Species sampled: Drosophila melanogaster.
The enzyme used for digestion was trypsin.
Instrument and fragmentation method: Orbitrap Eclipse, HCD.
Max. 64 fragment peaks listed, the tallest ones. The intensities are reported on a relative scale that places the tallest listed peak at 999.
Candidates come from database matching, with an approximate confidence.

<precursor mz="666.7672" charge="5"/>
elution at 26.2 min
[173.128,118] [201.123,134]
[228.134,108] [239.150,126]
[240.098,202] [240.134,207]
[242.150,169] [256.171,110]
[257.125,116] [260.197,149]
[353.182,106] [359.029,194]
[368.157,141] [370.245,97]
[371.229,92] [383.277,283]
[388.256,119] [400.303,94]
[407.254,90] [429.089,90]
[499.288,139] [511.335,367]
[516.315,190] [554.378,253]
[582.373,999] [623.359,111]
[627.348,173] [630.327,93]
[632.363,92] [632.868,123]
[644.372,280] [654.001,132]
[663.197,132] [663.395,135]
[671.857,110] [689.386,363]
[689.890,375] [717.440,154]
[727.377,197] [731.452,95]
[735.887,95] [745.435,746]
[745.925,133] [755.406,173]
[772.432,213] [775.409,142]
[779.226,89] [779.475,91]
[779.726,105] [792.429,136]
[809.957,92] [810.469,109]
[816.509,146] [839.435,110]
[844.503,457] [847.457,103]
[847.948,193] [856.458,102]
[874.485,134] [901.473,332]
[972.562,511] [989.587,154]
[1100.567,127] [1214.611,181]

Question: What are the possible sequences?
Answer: RLIQAYVQKYNLQQLQKNAQEQQQQLK
Chance of being right: 0.99
Other possibilities: none

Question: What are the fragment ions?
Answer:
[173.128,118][?] [201.123,134][?]
[228.134,108][internal-VQ] [239.150,126][?]
[240.098,202][?] [240.134,207][?]
[242.150,169][internal-IQ] [256.171,110][b4++]
[257.125,116][internal-QQ] [260.197,149][y2+]
[353.182,106][?] [359.029,194][?]
[368.157,141][?] [370.245,97][y3-H2O+]
[371.229,92][y3-NH3+] [383.277,283][b3+]
[388.256,119][y3+] [400.303,94][?]
[407.254,90][?] [429.089,90][?]
[499.288,139][y4-NH3+] [511.335,367][b4+]
[516.315,190][y4+] [554.378,253][a5+]
[582.373,999][b5+] [623.359,111][b10-H2O++]
[627.348,173][y5-NH3+] [630.327,93][?]
[632.363,92][b10++] [632.868,123][b10++ isotope]
[644.372,280][y5+] [654.001,132][?]
[663.197,132][?] [663.395,135][?]
[671.857,110][y11++] [689.386,363][b11++]
[689.890,375][b11++ isotope] [717.440,154][a6+]
[727.377,197][y12-NH3++] [731.452,95][?]
[735.887,95][y12++] [745.435,746][b6+]
[745.925,133][b12++] [755.406,173][y6-NH3+]
[772.432,213][y6+] [775.409,142][?]
[779.226,89][?] [779.475,91][?]
[779.726,105][?] [792.429,136][y13++]
[809.957,92][b13++] [810.469,109][?]
[816.509,146][a7+] [839.435,110][?]
[844.503,457][b7+] [847.457,103][y14-H2O++]
[847.948,193][y14-NH3++] [856.458,102][y14++]
[874.485,134][?] [901.473,332][y7+]
[972.562,511][b8+] [989.587,154][?]
[1100.567,127][y9+] [1214.611,181][y10+]

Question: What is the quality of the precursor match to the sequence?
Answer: By calculation the m/z is 666.7674, which means an error of -0.2 ppm.